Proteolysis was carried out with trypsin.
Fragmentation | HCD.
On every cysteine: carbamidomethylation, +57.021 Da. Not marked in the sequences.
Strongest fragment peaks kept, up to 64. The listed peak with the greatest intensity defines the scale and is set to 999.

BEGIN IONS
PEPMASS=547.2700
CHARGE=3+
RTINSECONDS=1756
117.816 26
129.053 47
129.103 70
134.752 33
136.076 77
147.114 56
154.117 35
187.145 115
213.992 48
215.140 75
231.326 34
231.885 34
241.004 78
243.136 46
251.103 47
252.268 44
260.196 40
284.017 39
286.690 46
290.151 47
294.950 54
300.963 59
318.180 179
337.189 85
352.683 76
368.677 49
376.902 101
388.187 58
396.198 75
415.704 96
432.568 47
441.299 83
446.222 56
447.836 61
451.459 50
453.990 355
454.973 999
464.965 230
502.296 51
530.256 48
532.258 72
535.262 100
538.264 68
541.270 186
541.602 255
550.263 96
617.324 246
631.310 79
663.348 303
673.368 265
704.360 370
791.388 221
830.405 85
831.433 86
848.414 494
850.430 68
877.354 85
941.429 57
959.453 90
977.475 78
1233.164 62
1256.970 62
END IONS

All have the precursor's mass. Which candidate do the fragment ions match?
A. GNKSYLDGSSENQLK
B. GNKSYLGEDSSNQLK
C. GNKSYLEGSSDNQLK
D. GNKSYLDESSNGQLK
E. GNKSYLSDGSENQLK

Chosen: C (GNKSYLEGSSDNQLK). A count of matched b and y ions gives 5 for A, 7 for B, 11 for C, 4 for D and 5 for E.

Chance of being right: 99%
Ions assigned: 129.103 is y1-H2O, 136.076 is immonium Y, 147.114 is y1, 243.136 is y4-NH3++, 251.103 is internal SY, 260.196 is y2, 352.683 is y6++, 388.187 is b7-NH3++, 396.198 is y7++, 415.704 is y8-H2O++, 502.296 is y4, 532.258 is b5-H2O, 541.270 is parent-H2O+++, 541.602 is parent-NH3+++, 550.263 is b5, 617.324 is y5, 663.348 is b6, 704.360 is y6, 791.388 is y7, 830.405 is y8-H2O, 848.414 is y8, 959.453 is y9-H2O